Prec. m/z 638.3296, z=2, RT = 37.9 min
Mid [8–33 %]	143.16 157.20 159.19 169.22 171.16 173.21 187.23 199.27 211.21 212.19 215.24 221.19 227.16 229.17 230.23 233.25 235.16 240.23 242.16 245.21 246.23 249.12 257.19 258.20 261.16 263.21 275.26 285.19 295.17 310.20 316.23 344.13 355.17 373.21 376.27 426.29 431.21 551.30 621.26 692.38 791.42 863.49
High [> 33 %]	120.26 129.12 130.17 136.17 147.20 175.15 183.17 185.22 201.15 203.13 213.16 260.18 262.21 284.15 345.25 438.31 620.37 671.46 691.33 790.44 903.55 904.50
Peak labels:
- y(2)+, 262.21
- y(5)+, 620.37
- y(6)+, 691.33
- y(7)+, 790.44
- y(8)+, 903.55
- b(2)+, 203.13
- b(3)+, 260.18
- b(4)+, 373.21
- y(1)-H2O+, 157.20
- y(2)-NH3+, 245.21
- b(2)-H2O+, 185.22
- b(3)-H2O+, 242.16
- b(4)-H2O+, 355.17
- a(4)+, 345.25
- y(1)+ or a(2)+, 175.15
- immonium W, 159.19
- y(5)+ 13C, 621.26
- y(6)+ 13C, 692.38
- y(7)+ 13C, 791.42
- y(8)+ 13C, 904.50
Top hit: MAGILVAGWDSR (prob. 99%)
Modifications: none | Precursor error: +0.4 ppm | Explained intensity: 44% | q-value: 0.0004 | Source protein: proteasome endopeptidase complex (LOC409831, A0A7M7MRT2) | Observed mass: 1274.645 Da | Specificity: one end was not made by the enzyme

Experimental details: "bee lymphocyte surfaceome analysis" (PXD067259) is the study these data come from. The biological material was derived from Apis mellifera. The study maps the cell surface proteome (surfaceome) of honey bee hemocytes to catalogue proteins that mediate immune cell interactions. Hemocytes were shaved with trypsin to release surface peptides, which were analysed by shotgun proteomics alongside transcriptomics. Experimental condition: material: hemocytes; extract: cell-surface tryptic shaving peptides. The digesting enzyme was trypsin. Fragmentation was carried out by HCD, with Orbitrap Exploris 240 as the instrument. Low-resolution MS/MS; allow 0.5 m/z on fragment masses.